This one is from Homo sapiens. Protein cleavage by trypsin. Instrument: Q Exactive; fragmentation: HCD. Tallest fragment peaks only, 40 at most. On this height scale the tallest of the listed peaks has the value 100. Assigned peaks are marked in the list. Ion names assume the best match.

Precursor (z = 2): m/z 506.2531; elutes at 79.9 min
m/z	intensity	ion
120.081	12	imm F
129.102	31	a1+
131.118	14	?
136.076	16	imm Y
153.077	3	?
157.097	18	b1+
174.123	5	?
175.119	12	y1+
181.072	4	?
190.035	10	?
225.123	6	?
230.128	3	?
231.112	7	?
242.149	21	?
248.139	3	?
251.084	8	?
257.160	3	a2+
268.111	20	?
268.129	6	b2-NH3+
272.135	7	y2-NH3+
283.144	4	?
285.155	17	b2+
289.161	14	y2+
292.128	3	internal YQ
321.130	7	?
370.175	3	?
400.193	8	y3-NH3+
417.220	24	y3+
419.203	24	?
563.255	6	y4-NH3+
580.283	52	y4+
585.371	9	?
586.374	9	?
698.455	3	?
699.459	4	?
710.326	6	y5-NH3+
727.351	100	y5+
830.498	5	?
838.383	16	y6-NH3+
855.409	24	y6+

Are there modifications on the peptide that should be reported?
Yes, specifically carbamylation on the N-terminus.

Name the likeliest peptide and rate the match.
- [+43.0058]-LQFYQNR 0.85

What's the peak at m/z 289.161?
The signal at m/z 289.161 corresponds to y2+, namely the last 2 residues (NR), charge 1+.

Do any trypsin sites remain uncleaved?
No missed cleavages.

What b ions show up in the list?
b1 and b2.